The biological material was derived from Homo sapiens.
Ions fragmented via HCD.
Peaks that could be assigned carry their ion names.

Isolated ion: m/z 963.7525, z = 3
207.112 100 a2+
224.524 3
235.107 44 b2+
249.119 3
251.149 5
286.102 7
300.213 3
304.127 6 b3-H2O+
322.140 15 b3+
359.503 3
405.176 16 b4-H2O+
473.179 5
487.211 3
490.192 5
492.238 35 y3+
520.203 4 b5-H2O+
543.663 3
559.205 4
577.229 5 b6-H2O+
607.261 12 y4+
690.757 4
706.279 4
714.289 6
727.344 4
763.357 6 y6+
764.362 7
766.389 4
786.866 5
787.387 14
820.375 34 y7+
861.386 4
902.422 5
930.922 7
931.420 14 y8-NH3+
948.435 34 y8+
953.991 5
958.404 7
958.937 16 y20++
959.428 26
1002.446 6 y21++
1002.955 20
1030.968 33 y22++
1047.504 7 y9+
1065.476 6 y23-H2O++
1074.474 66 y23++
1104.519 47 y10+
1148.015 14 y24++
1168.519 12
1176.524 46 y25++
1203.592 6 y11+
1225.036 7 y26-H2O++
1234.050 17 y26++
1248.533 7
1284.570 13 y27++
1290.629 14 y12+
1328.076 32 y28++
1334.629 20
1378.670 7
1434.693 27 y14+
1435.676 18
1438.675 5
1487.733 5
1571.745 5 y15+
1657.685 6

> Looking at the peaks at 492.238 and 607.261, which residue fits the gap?
The difference is 115.023, which corresponds to aspartate (D), residue mass 115.027.

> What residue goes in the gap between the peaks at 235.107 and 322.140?
The separation is 87.033, consistent with serine (S) at residue mass 87.032.

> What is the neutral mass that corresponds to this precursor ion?
First m/z − 1.00728, then × 3: 2888.236 Da.

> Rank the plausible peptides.
- SFSTDGFSGSGGSGSHGSSVGVQGGVDWMR (prob. 99%)

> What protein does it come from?
Protein phosphatase EYA3 (EYA3, Q99504), residues 384 to 413.

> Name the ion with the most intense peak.
The identity of the m/z 207.112 peak is a2+: the first 2 residues (SF), charge 1+, minus CO.

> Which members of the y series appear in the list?
y3, y4, y6, y7, y8, y9, y10, y11, y12, y14, y15, y20, y21, y22, y23, y24, y25, y26, y27 and y28.